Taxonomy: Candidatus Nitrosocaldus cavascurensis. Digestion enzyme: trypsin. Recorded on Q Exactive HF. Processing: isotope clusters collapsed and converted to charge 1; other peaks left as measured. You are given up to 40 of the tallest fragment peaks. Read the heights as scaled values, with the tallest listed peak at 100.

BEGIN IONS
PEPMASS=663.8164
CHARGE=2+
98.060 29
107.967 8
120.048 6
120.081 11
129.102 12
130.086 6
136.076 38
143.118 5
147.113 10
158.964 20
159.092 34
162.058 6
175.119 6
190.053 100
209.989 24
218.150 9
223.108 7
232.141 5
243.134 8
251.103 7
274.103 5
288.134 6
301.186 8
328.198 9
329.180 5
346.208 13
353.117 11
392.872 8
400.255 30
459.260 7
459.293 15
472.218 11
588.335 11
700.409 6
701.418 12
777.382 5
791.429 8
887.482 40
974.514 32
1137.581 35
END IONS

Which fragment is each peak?
mz,ion
190.053,b(1)
887.482,y(8)
136.076,immonium Y
1137.581,y(10)
974.514,y(9)
459.293,y(4)
346.208,y(3)
129.102,y(1)-H2O
701.418,y(6)
588.335,y(5)
353.117,b(2)
147.113,y(1)
328.198,y(3)-H2O
218.150,y(2)
243.134,int EL
223.108,int YS-CO
251.103,int YS
130.086,y(1)-NH3
162.058,a(1)
329.180,y(3)-NH3
274.103,int SGE

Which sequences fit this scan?
[+42.0106]-M[+15.9949]YSGELELQAK
Probability: 0.99

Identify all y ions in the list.
y1, y2, y3, y4, y5, y6, y8, y9 and y10.

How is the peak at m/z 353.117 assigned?
The m/z 353.117 peak is b(2), meaning the first 2 residues (MY), charge 1+.

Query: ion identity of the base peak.
Assignment for m/z 190.053: b(1), i.e. the first residue (M), charge 1+.